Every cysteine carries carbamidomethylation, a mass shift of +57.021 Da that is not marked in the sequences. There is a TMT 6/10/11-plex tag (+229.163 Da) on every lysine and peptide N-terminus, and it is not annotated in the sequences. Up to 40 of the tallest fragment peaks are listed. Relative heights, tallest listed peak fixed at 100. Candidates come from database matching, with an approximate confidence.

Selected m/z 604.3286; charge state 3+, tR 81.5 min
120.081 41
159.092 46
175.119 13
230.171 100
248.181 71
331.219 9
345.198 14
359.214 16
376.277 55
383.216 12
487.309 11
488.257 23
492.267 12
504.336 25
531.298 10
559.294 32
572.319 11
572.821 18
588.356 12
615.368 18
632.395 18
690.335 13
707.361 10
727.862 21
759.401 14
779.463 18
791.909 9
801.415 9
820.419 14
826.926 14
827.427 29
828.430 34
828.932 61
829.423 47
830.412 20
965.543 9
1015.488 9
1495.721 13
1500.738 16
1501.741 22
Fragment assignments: whole tag = 230.171 | y1 = 376.277 | immonium W = 159.092 | immonium F = 120.081 | b5-H2O = 828.430 | b3 = 559.294 | y2 = 504.336 | b2 = 488.257 | y3 = 632.395 | y4 = 779.463 | y3-NH3 = 615.368 | b1 = 359.214 | b4 = 690.335 | y2-NH3 = 487.309 | a3 = 531.298 | y5 = 965.543 | b6-NH3 = 1015.488 | a1 = 331.219
Interpretation: EEAMRWFQQK
Estimated probability: 99%
Precursor mass error: +2.1 ppm; Explained intensity: 51%; Bond coverage: 9 of 9; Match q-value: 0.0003; Source protein: Large ribosomal subunit protein uL5 (Rpl11, Q9CXW4); Location: 160-169; Observed mass: 1809.964 Da; Order taken from the database: none

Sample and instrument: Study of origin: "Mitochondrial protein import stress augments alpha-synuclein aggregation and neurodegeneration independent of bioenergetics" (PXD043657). Organism(s): Mus musculus. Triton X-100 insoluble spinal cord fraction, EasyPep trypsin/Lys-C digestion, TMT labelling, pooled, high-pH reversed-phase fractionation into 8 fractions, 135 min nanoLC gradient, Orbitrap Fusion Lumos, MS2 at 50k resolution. Conditions of this sample: material: spinal cord, Triton X-100 insoluble fraction; extract: 0.5% Triton X-100 insoluble fraction. Digestion was done with trypsin. Mass spectrometer: Orbitrap Fusion Lumos.